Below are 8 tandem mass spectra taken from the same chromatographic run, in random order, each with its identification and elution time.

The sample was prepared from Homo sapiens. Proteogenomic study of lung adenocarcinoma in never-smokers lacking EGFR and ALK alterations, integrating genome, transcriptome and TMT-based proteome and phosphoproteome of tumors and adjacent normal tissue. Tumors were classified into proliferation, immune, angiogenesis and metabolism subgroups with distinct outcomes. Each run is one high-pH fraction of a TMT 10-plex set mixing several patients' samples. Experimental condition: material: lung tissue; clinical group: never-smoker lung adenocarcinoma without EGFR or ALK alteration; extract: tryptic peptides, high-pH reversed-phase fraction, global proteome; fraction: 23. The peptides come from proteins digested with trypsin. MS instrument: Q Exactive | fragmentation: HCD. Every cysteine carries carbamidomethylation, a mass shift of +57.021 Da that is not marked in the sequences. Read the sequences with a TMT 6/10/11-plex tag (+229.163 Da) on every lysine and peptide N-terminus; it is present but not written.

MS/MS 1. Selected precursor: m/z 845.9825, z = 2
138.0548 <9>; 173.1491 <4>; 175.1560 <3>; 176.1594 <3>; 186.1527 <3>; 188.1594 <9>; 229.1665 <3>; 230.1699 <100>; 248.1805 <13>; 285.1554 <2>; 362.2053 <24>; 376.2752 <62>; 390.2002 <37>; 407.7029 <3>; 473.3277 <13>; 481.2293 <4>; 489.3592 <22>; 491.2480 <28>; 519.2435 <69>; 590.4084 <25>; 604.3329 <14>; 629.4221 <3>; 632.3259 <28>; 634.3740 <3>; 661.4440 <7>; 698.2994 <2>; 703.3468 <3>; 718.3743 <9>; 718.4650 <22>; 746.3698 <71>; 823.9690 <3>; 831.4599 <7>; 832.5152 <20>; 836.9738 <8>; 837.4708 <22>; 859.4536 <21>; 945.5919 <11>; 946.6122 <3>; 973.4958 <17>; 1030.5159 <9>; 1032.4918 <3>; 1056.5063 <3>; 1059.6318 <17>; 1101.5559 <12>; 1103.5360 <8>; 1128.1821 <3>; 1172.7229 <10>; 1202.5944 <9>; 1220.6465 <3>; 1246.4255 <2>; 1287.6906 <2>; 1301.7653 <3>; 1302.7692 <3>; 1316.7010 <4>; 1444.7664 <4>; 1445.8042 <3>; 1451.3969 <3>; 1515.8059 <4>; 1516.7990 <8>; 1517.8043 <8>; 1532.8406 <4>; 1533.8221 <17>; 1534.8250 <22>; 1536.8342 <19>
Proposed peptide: CEININGATLK (confident)
Explained peaks: y1 at 376.2752, y2 at 489.3592, y3 at 590.4084, y4 at 661.4440, y5 at 718.4650, y6 at 832.5152, y7 at 945.5919, y8 at 1059.6318, y9 at 1172.7229, y10 at 1301.7653, b1 at 390.2002, b2 at 519.2435, b3 at 632.3259, b4 at 746.3698, b5 at 859.4536, b6 at 973.4958, b7 at 1030.5159, b8 at 1101.5559, b9 at 1202.5944, a1 at 362.2053, a2 at 491.2480, a3 at 604.3329, a4 at 718.3743, a5 at 831.4599, precursor-H2O 2+ at 836.9738, precursor-NH3 2+ at 837.4708, int(ING) at 285.1554, cleaved tag at 230.1699, y10 iso1 at 1302.7692
Eluted at 138.6 min

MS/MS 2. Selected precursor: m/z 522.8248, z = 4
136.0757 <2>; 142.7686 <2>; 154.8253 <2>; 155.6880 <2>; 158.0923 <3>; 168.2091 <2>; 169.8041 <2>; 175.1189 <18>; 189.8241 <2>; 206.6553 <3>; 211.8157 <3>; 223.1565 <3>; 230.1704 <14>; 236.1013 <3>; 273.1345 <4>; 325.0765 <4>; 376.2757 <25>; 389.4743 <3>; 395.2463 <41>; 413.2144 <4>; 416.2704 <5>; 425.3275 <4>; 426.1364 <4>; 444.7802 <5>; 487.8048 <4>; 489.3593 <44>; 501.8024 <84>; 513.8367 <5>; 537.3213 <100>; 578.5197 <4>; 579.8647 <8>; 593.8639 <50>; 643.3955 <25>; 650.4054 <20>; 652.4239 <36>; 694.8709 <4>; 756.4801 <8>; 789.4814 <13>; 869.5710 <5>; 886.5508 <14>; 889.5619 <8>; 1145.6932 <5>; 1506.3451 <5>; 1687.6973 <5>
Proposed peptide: KSDVNAIIHYLK (confident)
Explained peaks: y1 at 376.2757, y2 at 489.3593, y3 at 652.4239, b3 at 789.4814, b3 2+ at 395.2463, b4 2+ at 444.7802, b5 2+ at 501.8024, b6 2+ at 537.3213, b7 2+ at 593.8639, b8 2+ at 650.4054, Imm-Y at 136.0757, cleaved tag at 230.1704
Eluted at 147.5 min

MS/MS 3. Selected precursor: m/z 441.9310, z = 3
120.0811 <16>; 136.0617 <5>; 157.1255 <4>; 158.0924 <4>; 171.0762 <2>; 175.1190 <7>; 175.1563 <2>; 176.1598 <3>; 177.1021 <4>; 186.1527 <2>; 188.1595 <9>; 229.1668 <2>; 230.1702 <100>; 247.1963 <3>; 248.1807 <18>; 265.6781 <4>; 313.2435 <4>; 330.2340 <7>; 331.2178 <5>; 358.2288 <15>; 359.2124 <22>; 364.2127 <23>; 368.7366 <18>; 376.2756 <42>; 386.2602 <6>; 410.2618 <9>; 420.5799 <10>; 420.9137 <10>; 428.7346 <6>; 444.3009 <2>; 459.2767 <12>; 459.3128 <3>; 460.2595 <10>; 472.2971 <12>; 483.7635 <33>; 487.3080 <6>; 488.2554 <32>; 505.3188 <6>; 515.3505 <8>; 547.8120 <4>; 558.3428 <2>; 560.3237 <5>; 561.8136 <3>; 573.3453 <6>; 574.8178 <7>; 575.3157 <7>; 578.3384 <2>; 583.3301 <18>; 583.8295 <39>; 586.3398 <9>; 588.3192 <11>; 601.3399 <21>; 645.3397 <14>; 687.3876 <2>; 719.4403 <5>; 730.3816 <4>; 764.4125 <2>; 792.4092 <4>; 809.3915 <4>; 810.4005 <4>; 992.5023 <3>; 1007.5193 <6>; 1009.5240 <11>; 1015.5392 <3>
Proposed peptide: QTEGFRK (confident)
Explained peaks: y1 at 376.2756, y4 2+ at 368.7366, b1 at 358.2288, b2 at 459.2767, b3 at 588.3192, b4 at 645.3397, b5 at 792.4092, y2-NH3 at 515.3505, y4-NH3 at 719.4403, a1 at 330.2340, a3 at 560.3237, a5 at 764.4125, Imm-F at 120.0811, cleaved tag at 230.1702
Eluted at 87.0 min

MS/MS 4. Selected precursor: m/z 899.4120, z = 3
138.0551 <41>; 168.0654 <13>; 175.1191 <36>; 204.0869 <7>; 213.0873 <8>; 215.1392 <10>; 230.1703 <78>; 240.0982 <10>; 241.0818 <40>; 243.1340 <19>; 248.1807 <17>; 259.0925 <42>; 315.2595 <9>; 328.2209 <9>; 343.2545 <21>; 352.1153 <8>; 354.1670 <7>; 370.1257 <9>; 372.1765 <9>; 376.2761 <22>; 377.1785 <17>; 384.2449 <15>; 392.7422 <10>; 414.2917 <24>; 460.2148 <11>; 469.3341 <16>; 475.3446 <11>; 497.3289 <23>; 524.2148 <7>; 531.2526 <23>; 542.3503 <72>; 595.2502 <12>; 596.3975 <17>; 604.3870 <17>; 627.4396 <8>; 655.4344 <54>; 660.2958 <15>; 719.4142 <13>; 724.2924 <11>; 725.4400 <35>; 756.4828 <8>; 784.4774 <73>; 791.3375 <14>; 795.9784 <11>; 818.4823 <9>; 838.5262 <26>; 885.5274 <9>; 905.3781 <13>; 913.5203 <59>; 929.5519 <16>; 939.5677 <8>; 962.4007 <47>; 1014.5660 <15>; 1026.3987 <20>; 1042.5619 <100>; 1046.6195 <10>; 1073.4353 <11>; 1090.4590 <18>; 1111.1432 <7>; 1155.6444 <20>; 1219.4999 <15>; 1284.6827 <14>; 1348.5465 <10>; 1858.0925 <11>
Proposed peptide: IAQLEEELEEEQGNMEAM[+15.9949]SDR (confident)
Explained peaks: y1 at 175.1191, y3 at 377.1785, y4 at 524.2148, y5 at 595.2502, y6 at 724.2924, y9 at 1026.3987, b1 at 343.2545, b2 at 414.2917, b3 at 542.3503, b4 at 655.4344, b5 at 784.4774, b6 at 913.5203, b7 at 1042.5619, b8 at 1155.6444, b9 at 1284.6827, y4-CH4SO at 460.2148, y5-CH4SO at 531.2526, y6-CH4SO at 660.2958, y7-CH4SO at 791.3375, y8-CH4SO at 905.3781, y9-CH4SO at 962.4007, y10-CH4SO at 1090.4590, y11-CH4SO at 1219.4999, y12-CH4SO at 1348.5465, a1 at 315.2595, a4 at 627.4396, a5 at 756.4828, a6 at 885.5274, a7 at 1014.5660, int(LE-CO) at 215.1392, int(EE-H2O) at 241.0818, int(LE) at 243.1340, int(EE) at 259.0925, int(LEE-H2O) at 354.1670, int(LEE) at 372.1765, cleaved tag at 230.1703
Eluted at 168.3 min

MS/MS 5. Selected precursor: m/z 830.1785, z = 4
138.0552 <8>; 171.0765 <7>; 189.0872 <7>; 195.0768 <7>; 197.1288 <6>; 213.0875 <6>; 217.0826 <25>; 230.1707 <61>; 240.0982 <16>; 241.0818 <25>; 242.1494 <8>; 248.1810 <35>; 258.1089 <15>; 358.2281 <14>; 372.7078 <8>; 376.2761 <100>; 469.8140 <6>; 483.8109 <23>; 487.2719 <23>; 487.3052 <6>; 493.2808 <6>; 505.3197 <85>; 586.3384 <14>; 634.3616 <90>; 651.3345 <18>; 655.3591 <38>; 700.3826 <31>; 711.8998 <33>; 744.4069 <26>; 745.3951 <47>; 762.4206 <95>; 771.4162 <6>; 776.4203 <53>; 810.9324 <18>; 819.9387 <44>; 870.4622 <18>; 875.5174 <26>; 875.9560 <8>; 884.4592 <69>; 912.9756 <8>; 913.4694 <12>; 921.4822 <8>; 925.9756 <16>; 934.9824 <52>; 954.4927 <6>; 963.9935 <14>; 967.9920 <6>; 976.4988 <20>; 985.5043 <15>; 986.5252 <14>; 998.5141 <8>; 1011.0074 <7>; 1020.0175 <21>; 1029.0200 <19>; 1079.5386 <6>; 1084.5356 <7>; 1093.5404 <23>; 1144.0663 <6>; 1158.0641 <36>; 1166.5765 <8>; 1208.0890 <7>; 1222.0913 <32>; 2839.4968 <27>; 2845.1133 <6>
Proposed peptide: QEVNPVRQEIESETTSEEQIQEEK (fairly confident)
Explained peaks: y1 at 376.2761, y2 at 505.3197, y3 at 634.3616, y4 at 762.4206, b1 at 358.2281, b2 at 487.2719, b3 at 586.3384, b4 at 700.3826, b9 2+ at 655.3591, b10 2+ at 711.8998, b11 2+ at 776.4203, b12 2+ at 819.9387, b13 2+ at 884.4592, b14 2+ at 934.9824, b15 2+ at 985.5043, b16 2+ at 1029.0200, b17 2+ at 1093.5404, b18 2+ at 1158.0641, b19 2+ at 1222.0913, y2-H2O at 487.3052, y4-H2O at 744.4069, y4-NH3 at 745.3951, y4-H2O 2+ at 372.7078, y6-H2O 2+ at 493.2808, b12-H2O 2+ at 810.9324, b14-H2O 2+ at 925.9756, b15-H2O 2+ at 976.4988, b16-H2O 2+ at 1020.0175, b17-H2O 2+ at 1084.5356, int(TS-H2O) at 171.0765, int(TS) at 189.0872, int(PV) at 197.1288, int(ES) at 217.0826, int(QE-H2O) at 240.0982, int(QI) at 242.1494, int(QE) at 258.1089, cleaved tag at 230.1707
Eluted at 136.3 min

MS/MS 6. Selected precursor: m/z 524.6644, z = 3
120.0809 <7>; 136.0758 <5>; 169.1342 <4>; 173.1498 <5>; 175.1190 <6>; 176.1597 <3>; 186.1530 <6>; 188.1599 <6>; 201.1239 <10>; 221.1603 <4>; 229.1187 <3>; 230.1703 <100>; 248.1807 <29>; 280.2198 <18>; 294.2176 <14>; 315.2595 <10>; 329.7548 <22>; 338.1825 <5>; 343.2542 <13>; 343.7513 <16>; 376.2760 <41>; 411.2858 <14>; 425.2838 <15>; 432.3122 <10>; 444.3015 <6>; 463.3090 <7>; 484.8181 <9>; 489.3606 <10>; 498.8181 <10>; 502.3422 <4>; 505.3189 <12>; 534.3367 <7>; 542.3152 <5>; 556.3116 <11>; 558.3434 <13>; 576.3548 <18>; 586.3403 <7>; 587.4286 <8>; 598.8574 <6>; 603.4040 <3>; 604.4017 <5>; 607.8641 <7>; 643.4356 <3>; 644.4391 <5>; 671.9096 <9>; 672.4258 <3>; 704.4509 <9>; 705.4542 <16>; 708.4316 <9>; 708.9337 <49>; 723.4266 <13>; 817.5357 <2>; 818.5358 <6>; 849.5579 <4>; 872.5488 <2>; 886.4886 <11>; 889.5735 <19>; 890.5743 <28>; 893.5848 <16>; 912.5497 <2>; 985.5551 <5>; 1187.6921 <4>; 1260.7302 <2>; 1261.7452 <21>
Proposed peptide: KVYFAEK (confident)
Explained peaks: y1 at 376.2760, y2 at 505.3189, y3 at 576.3548, y4 at 723.4266, y5 at 886.4886, y6 at 985.5551, b1 at 587.4286, b1 2+ at 294.2176, b2 2+ at 343.7513, b3 at 849.5579, b3 2+ at 425.2838, b4 2+ at 498.8181, b5 2+ at 534.3367, b6 2+ at 598.8574, y3-H2O at 558.3434, Imm-F at 120.0809, Imm-Y at 136.0758, cleaved tag at 230.1703
Eluted at 118.1 min

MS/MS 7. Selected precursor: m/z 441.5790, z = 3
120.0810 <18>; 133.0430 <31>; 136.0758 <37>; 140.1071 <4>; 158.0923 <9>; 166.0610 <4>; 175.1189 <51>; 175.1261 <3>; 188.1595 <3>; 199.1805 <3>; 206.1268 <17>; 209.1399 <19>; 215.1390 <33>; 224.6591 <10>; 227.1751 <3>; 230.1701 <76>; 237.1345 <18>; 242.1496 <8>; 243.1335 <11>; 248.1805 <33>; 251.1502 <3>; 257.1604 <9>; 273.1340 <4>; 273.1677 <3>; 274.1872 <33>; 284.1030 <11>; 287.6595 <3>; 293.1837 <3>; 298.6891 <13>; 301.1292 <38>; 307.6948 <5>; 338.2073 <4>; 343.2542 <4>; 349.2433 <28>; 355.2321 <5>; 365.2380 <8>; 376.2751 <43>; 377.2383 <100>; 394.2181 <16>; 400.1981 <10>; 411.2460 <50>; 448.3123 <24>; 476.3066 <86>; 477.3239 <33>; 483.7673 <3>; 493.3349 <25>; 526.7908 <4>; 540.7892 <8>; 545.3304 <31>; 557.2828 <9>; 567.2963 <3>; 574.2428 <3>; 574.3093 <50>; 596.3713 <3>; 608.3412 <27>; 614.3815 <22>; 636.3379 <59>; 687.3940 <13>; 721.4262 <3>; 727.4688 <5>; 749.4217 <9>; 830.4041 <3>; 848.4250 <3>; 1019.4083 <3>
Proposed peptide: FVCIYHVR (confident)
Explained peaks: y1 at 175.1189, y2 at 274.1872, y3 at 411.2460, y3 2+ at 206.1268, y4 at 574.3093, y4 2+ at 287.6595, y5 at 687.3940, b1 at 377.2383, b2 at 476.3066, b3 at 636.3379, b4 at 749.4217, y1-NH3 at 158.0923, y2-NH3 at 257.1604, y3-NH3 at 394.2181, y4-NH3 at 557.2828, y6-NH3 at 830.4041, a1 at 349.2433, a2 at 448.3123, a3 at 608.3412, a4 at 721.4262, int(HV-CO) at 209.1399, int(HV) at 237.1345, int(YH-CO) at 273.1340, int(YH) at 301.1292, int(YHV) at 400.1981, int(CIYH) at 574.2428, Imm-F at 120.0810, Imm-C(cam) at 133.0430, Imm-Y at 136.0758, cleaved tag at 230.1701
Eluted at 125.6 min

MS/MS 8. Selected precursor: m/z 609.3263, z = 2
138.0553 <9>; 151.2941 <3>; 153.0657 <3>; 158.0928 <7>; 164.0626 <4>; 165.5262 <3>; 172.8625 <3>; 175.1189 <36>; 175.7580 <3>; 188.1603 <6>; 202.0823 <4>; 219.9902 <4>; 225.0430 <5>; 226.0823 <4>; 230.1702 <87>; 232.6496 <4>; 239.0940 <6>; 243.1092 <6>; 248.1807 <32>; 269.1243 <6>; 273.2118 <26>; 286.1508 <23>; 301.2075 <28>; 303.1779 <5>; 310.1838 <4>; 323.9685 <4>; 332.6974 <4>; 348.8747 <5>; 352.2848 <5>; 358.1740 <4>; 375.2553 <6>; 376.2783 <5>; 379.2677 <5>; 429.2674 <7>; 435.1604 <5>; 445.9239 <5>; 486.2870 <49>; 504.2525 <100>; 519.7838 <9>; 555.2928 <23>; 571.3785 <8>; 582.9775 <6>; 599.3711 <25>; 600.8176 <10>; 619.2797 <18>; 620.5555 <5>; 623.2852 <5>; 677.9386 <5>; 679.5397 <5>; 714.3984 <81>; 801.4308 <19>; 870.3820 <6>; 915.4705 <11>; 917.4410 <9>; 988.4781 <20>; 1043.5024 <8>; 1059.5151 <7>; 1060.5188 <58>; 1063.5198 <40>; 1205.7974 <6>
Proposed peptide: AGQLDSNQR (confident)
Explained peaks: y1 at 175.1189, y2 at 303.1779, y4 at 504.2525, y5 at 619.2797, y8 at 917.4410, b1 at 301.2075, b3 at 486.2870, b4 at 599.3711, b5 at 714.3984, b6 at 801.4308, b7 at 915.4705, y1-NH3 at 158.0928, y2-NH3 at 286.1508, y6-NH3 2+ at 358.1740, a1 at 273.2118, a4 at 571.3785, precursor-NH3 2+ at 600.8176, int(SN) at 202.0823, int(NQ) at 243.1092, cleaved tag at 230.1702
Eluted at 78.1 min